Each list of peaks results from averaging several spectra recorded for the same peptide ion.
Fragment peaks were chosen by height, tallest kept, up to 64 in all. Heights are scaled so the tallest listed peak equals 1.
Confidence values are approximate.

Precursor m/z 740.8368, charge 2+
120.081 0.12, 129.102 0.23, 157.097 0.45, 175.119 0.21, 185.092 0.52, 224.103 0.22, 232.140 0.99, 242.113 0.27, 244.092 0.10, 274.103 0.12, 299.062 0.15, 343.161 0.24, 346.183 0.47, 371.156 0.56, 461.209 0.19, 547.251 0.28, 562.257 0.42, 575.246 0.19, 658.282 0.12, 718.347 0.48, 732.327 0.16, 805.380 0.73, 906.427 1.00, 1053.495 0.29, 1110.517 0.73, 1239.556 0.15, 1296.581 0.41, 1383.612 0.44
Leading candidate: PSGEGFTSGVTNN(deam)GR (0.75); or PSGEGFTSGVTN(deam)NGR (0.20)
Protein match: Outer membrane porin C (ompC, P06996)
Protein positions: 177-191
Marked peaks for the leading candidate:
906.43,y9
232.14,y2
805.38,y8
1110.52,y11
371.16,b4
185.09,b2
718.35,y7
157.10,a2
1383.61,y14
562.26,y5
1296.58,y13
1053.50,y10
547.25,y11-NH3^2
242.11,b3
343.16,a4
224.10,b3-H2O
175.12,y1
575.25,b6
461.21,y4
732.33,precursor-NH3^2
1239.56,y12
658.28,b7-H2O
120.08,immonium F
274.10,internal SGE
244.09,internal GEG

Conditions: The specimen is from Escherichia coli. Method used for fragmentation: HCD.